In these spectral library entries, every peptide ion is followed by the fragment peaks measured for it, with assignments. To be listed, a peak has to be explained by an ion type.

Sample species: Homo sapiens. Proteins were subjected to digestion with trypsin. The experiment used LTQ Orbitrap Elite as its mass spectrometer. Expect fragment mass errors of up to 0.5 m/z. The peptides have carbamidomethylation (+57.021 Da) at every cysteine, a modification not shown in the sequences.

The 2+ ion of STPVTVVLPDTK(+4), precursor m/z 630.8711
252.31 ... 2 = y2, 268.18 ... 1 = b3-H2O, 357.21 ... 2 = a4, 385.28 ... 2 = b4, 464.27 ... 20 = y4, 465.22 ... 3 = y4 iso1, 468.24 ... 3 = b5-H2O, 486.36 ... 3 = b5,
537.05 ... 100 = y10++, 577.42 ... 10 = y5, 622.12 ... 43 = prec-H2O++, 666.42 ... 5 = b7-H2O, 676.46 ... 15 = y6, 684.47 ... 3 = b7, 775.52 ... 7 = y7, 779.56 ... 8 = b8-H2O,
797.59 ... 8 = b8, 876.61 ... 8 = y8, 877.60 ... 3 = y8 iso1, 894.59 ... 2 = b9, 1072.70 ... 6 = y10, 1073.74 ... 2 = y10 iso1
ID confidence: firm, 99%

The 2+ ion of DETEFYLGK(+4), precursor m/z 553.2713
208.08 ... 3 = y2, 227.13 ... 1 = b2-H2O, 245.03 ... 13 = b2, 321.25 ... 3 = y3, 346.13 ... 4 = b3, 431.25 ... 5 = y7++, 457.24 ... 5 = b4-H2O, 475.20 ... 2 = b4,
484.34 ... 6 = y4, 544.39 ... 100 = prec-H2O++, 604.26 ... 1 = b5-H2O, 622.25 ... 3 = b5, 631.45 ... 11 = y5, 632.35 ... 2 = y5 iso1, 760.48 ... 10 = y6, 761.48 ... 2 = y6 iso1,
767.33 ... 1 = b6-H2O, 785.30 ... 2 = b6, 861.53 ... 35 = y7, 862.49 ... 8 = y7 iso1, 880.52 ... 3 = b7-H2O, 898.43 ... 5 = b7, 899.39 ... 1 = b7 iso1
ID confidence: firm, 99%

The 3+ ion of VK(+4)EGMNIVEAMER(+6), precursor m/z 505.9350
181.03 ... 9 = y1, 232.09 ... 4 = b2, 310.11 ... 10 = y2, 361.70 ... 5 = y6-H2O++, 370.74 ... 22 = y6++, 388.97 ... 23 = b7++, 438.46 ... 26 = b8++, 441.26 ... 22 = y3,
512.24 ... 29 = y4, 538.52 ... 16 = b10++, 549.32 ... 7 = b5, 641.29 ... 100 = y5, 642.73 ... 40 = y11++, 663.39 ... 8 = b6, 740.36 ... 29 = y6, 741.38 ... 9 = y6 iso1,
776.43 ... 31 = b7, 777.42 ... 9 = b7 iso1, 875.48 ... 9 = b8, 876.52 ... 3 = b8 iso1
ID confidence: firm, 99%

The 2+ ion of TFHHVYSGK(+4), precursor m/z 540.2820
221.18 ... 6 = a2, 295.29 ... 4 = y3, 347.91 ... 6 = y6++, 368.32 ... 4 = b3-H2O, 386.10 ... 10 = b3, 387.11 ... 3 = b3 iso1, 416.27 ... 81 = y7++, 458.17 ... 11 = y4,
531.41 ... 100 = prec-H2O++, 622.31 ... 4 = b5, 694.40 ... 22 = y6, 695.35 ... 7 = y6 iso1, 785.42 ... 4 = b6, 831.47 ... 11 = y7, 832.56 ... 4 = y7 iso1, 911.46 ... 2 = b8-H2O
ID confidence: firm, 99%

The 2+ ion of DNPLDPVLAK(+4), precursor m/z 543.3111
212.01 ... 2 = b2-H2O, 222.14 ... 2 = y2, 229.97 ... 8 = b2, 317.27 ... 4 = y3-H2O, 335.16 ... 2 = y3, 412.15 ... 3 = a4, 428.70 ... 100 = y8++, 440.11 ... 4 = b4,
531.36 ... 15 = y5, 534.51 ... 18 = prec-H2O++, 555.18 ... 4 = b5, 634.22 ... 4 = b6-H2O, 646.38 ... 13 = y6, 647.52 ... 3 = y6 iso1, 759.41 ... 4 = y7, 856.50 ... 34 = y8,
857.42 ... 6 = y8 iso1
ID confidence: firm, 99%

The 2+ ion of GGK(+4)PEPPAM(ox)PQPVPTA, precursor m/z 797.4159
270.14 ... 3 = y3-H2O, 288.04 ... 35 = y3, 473.24 ... 18 = b5, 474.32 ... 2 = b5 iso1, 484.25 ... 5 = y5, 639.33 ... 4 = a7, 653.71 ... 35 = b13++, 709.40 ... 19 = y7,
710.33 ... 6 = y7 iso1, 738.42 ... 8 = b8, 753.00 ... 24 = b15++, 788.60 ... 12 = prec-H2O++, 856.41 ... 7 = y8, 885.44 ... 21 = b9, 965.40 ... 11 = b10-NH3, 966.37 ... 3 = b10-NH3 iso1,
1092.52 ... 3 = b11-H2O, 1110.58 ... 17 = b11, 1121.59 ... 25 = y11, 1122.61 ... 11 = y11 iso1, 1306.70 ... 100 = b13, 1307.70 ... 56 = b13 iso1, 1347.76 ... 10 = y13, 1348.93 ... 4 = y13 iso1
ID confidence: firm, 99%